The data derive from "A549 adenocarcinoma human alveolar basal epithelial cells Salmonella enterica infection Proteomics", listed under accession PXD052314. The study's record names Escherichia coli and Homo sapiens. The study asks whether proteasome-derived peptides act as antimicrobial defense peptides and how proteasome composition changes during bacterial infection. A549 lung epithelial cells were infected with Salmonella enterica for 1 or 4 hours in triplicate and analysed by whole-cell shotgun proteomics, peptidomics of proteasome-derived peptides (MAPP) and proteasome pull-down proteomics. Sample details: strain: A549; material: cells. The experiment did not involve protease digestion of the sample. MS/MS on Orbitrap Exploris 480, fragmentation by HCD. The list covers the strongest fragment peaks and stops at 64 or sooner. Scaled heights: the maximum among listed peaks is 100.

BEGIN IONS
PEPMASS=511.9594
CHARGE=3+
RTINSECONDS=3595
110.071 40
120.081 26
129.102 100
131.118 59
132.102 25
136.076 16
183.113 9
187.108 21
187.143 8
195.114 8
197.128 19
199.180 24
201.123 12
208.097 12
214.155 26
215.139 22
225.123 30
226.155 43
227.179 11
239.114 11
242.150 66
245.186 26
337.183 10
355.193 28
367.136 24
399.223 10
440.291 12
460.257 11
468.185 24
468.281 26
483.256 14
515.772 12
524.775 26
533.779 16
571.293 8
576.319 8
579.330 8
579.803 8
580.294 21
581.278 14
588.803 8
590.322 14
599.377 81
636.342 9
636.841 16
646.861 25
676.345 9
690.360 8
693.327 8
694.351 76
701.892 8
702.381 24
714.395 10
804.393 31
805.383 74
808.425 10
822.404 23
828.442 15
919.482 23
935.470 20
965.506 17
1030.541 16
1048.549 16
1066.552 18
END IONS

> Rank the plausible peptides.
IQLLTHNDPKELL
Confidence: almost certain, 99%
Alternative assignments: none

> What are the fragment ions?
110.07 is H immonium | 132.10 is y1 | 214.16 is a2 | 225.12 is b2-17 | 242.15 is b2 | 245.19 is y2 | 367.14 is internal HND | 468.19 is internal THND | 468.28 is internal PKEL | 483.26 is y8^2+ | 524.78 is y9-18^2+ | 533.78 is y9^2+ | 590.32 is y10^2+ | 599.38 is y5 | 636.34 is b11-18^2+ | 646.86 is y11^2+ | 701.89 is b12^2+ | 702.38 is y12-17^2+ | 828.44 is y7 | 965.51 is y8 | 1048.55 is y9-18 | 1066.55 is y9

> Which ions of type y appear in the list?
y1, y2, y5, y7, y8, y9, y10 and y11.

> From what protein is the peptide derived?
Glutamate--cysteine ligase regulatory subunit (GCLM, P48507, Homo sapiens), residues 209 to 221.

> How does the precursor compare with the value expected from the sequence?
The m/z calculates to 511.9594, so the error is +0.1 ppm.